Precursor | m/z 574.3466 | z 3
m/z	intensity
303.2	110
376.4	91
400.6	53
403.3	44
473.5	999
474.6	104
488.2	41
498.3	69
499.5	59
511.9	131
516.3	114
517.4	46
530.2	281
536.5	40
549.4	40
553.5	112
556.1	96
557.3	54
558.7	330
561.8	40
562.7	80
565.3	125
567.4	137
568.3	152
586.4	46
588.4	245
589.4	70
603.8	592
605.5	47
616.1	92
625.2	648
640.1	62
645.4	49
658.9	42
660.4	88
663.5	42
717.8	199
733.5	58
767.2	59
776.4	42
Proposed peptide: TSVDIFIK[+229.1629]DPK[+229.1629]
Reliability: confident
Alternative assignments: none found
Modifications: a TMT 6/10/11-plex tag on K8 and a TMT 6/10/11-plex tag on K11; Elemental formula: C74[13C]8H135N15[15N]2O22; Explained intensity: 77%; Bonds covered: 9 of 10
Fragment annotation:
- y1, 376.4
- b4, 403.3
- y2, 473.5
- y2 M+1, 474.6
- y9³⁺, 511.9
- b5, 516.3
- b5 M+1, 517.4
- y5²⁺, 530.2
- b8-H2O²⁺, 558.7
- b8²⁺, 567.4
- y3, 588.4
- y3 M+1, 589.4
- y6²⁺, 603.8
- b9-H2O²⁺, 616.1
- b9²⁺, 625.2
- b6-H2O, 645.4
- y7²⁺, 660.4
- b6, 663.5
- y8²⁺, 717.8
- y9²⁺, 767.2
- b7, 776.4

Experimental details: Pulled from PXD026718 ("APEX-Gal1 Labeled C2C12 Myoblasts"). Sample organism: Mus musculus. Conditions of this sample: strain: C2C12; material: myoblast cells; treatment: APEX-galectin-1 proximity labeling; extract: streptavidin enrichment of biotinylated proteins. Enzymatic digestion was performed using trypsin. Setup: Orbitrap Fusion, CID. Fragment masses are of low resolution, good to about 0.5 m/z.